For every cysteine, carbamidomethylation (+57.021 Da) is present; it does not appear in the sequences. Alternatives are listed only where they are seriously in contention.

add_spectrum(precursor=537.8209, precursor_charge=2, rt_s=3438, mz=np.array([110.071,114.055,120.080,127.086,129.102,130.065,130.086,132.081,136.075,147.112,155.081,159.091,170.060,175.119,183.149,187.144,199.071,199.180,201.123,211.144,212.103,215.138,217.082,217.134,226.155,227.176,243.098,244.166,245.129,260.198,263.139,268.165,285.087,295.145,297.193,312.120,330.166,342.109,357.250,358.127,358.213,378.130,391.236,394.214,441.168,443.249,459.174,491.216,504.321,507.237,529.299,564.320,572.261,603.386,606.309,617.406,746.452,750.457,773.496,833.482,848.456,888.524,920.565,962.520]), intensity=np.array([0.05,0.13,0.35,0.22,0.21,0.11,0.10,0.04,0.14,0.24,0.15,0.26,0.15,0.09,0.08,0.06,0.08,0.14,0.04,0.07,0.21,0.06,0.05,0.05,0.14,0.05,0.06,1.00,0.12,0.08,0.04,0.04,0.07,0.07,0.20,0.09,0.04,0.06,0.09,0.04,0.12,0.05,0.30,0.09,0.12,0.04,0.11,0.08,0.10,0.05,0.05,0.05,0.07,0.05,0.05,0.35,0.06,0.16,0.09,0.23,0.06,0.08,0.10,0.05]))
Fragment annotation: 120.080 imm(F), 127.086 a2, 129.102 y1-H2O, 130.086 y1-NH3, 147.112 y1, 155.081 b2, 212.103 b3, 226.155 y2-H2O, 244.166 y2, 268.165 internal-PGL, 357.250 y3, 394.214 internal-FFV, 603.386 y5, 750.457 y6, 920.565 y8
ID: GPGLFFVLPK [very high, 99%]
Elemental formula: C55H83N11O11; Calculated monoisotopic mass: 1073.6274 Da; Backbone bonds with an ion: 7 of 9; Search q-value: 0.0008; Neutral mass: 1073.627 Da; Stretches of unproven order: G1-P2, F6-V7

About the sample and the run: Digest: trypsin. The mass spectrometer used for acquisition was Orbitrap Fusion Lumos.